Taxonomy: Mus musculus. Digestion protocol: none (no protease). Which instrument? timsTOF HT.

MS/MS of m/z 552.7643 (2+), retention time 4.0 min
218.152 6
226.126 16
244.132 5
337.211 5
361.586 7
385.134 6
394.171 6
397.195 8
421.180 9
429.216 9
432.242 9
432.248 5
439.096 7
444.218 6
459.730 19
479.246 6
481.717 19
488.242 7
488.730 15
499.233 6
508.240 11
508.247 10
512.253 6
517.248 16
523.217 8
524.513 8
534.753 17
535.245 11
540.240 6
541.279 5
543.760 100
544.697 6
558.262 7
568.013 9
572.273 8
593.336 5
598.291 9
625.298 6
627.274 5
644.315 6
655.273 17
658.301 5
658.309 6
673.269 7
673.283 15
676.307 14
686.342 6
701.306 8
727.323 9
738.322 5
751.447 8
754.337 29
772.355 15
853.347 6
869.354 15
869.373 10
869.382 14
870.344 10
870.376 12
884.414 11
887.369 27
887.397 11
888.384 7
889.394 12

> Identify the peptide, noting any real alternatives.
EGNKEDVDKA (high, 99%)

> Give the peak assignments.
y2 = 218.15, internal DK = 244.13, b4 = 429.22, y4 = 432.25, y8++ = 459.73, y9-H2O++ = 479.25, y9++ = 488.24, b9-H2O++ = 499.23, b9++ = 508.24, b5-H2O = 540.24, p-H2O++ = 543.76, b5 = 558.26, b6-H2O = 655.27, y6-H2O = 658.30, b6 = 673.28, y6 = 676.31, b7-H2O = 754.34, b7 = 772.36, b8-H2O = 869.35, b8-NH3 = 870.34, b8 = 887.37